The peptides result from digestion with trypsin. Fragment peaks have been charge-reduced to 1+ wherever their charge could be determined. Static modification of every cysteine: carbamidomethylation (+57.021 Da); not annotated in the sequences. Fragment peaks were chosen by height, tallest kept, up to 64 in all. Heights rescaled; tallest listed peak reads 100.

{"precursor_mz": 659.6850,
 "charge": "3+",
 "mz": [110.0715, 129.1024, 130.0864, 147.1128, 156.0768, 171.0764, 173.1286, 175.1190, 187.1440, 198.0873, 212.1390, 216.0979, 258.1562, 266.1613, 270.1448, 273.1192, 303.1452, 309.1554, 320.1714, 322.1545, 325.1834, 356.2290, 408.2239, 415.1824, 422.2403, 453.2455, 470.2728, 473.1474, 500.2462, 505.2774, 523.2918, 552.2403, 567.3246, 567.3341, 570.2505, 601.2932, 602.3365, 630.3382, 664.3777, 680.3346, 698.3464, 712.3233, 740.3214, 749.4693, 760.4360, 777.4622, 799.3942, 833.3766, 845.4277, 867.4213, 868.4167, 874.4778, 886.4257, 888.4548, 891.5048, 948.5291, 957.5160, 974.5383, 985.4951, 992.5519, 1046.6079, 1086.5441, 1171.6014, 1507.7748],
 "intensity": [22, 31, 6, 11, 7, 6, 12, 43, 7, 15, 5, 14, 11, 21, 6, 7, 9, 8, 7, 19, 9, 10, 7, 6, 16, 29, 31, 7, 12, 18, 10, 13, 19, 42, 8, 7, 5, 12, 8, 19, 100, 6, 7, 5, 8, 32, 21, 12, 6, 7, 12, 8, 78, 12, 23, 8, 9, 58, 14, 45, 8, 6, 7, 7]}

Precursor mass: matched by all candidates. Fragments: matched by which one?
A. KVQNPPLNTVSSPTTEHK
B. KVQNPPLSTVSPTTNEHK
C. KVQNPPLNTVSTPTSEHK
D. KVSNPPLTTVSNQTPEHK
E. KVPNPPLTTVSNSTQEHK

KVQNPPLNTVSTPTSEHK, labeled C. Per candidate, the matched b and y ions number 13 for A, 7 for B, 16 for C, 1 for D and 1 for E.

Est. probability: 99%
Fragment ions: 110.0715: Imm-H, 129.1024: y1-H2O, 130.0864: y1-NH3, 147.1128: y1, 198.0873: internal-NT-H2O, 216.0979: internal-NT, 266.1613: y2-H2O, 309.1554: internal-NPP, 356.2290: b3, 415.1824: internal-PTSE, 422.2403: internal-NPPL, 453.2455: b4-NH3, 470.2728: b4, 500.2462: y4, 552.2403: internal-PTSEH, 567.3246: b5, 601.2932: y5, 664.3777: b6, 680.3346: y6-H2O, 698.3464: y6, 749.4693: a7, 760.4360: b7-NH3, 777.4622: b7, 799.3942: y7, 868.4167: y8-H2O, 874.4778: b8-NH3, 886.4257: y8, 891.5048: b8, 974.5383: b9-H2O, 985.4951: y9, 992.5519: b9, 1086.5441: y10, 1507.7748: y14